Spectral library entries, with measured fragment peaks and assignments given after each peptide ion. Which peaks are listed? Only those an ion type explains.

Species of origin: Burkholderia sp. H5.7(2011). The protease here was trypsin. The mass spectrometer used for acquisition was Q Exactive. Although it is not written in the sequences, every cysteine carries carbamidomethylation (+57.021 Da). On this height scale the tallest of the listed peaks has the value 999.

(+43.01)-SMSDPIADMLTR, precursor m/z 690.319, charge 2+
104.053 374 immonium M
131.045 23 b1
175.119 52 y1
183.149 125 int(PI-CO)
191.084 156 int(MS-CO)
201.069 19 int(MS-H2O)
211.144 53 int(PI)
219.079 130 int(MS)
234.090 20 a2
244.074 216 b2-H2O
262.085 51 b2
276.166 48 y2
282.180 25 int(PIA)
316.095 69 int(MSD-H2O)
331.105 36 b3-H2O
334.106 59 int(MSD)
349.117 24 b3
389.251 29 y3
397.207 55 int(DPIA)
446.133 42 b4-H2O
458.749 175 y8++
464.147 17 b4
520.289 189 y4
561.196 16 b5
635.316 117 y5
706.354 300 y6
819.436 106 y7
898.486 20 y8-H2O
899.469 25 y8-NH3
916.490 999 y8
1031.516 137 y9
1118.551 188 y10
ID confidence: probable